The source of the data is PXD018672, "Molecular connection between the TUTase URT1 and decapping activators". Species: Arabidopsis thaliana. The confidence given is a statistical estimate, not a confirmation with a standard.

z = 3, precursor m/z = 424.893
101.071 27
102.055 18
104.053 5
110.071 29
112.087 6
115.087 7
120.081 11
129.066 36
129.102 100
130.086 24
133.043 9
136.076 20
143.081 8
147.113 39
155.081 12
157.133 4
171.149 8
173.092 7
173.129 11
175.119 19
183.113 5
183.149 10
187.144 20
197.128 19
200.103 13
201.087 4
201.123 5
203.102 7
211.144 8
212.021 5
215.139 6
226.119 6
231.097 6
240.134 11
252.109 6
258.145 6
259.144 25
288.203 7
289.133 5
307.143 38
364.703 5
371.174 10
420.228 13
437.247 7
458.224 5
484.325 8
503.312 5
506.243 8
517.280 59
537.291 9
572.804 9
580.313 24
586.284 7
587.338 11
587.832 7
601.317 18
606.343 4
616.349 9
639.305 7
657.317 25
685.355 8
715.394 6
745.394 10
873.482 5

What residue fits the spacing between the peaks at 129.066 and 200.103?
The residue mass of alanine (A) is 71.037, which matches the gap of 71.037.

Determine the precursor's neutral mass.
1271.657 Da; that is (m/z − 1.00728) times 3.

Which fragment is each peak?
| m/z | ion |
|---|---|
| 147.113 | y_1 +K |
| 307.143 | y_2 +C[Carbamidomethyl] |
| 420.228 | y_3 +L |
| 517.280 | y_4 +P |
| 259.144 | y_4 2+ |
| 616.349 | y_5 +V |
| 745.394 | y_6 +E |
| 873.482 | y_7 +K |
| 437.247 | y_7 2+ |
| 537.291 | y_9 2+ +AE |
| 572.804 | y_10 2+ +A |
| 601.317 | y_11 2+ +G |
| 129.066 | b_2 +AG |
| 200.103 | b_3 +A |
| 657.317 | b_7 |
| 129.102 | y_1-H2O |
| 130.086 | y_1-NH3 |
| 289.133 | y_2-H2O |
| 639.305 | b_7-H2O |
| 101.071 | a_2 |
| 115.087 | AA-CO internal |
| 143.081 | AA internal |
| 173.092 | AE-CO internal |
| 183.149 | PL-CO internal |
| 197.128 | VP internal |
| 201.087 | AE internal |
| 211.144 | PL internal |
| 240.134 | EK-H2O internal |
| 258.145 | EK internal |
| 371.174 | PLC[Carbamidomethyl] internal |
| 458.224 | AEKE internal |
| 102.055 | imm E |
| 133.043 | imm C(cam) |

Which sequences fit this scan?
1. AGAAEKEVPLC[Carbamidomethyl]K, probability 99%

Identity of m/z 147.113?
m/z 147.113: y_1, the last residue (K), charge 1+.

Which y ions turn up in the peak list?
y1, y2, y3, y4, y5, y6, y7, y9, y10 and y11.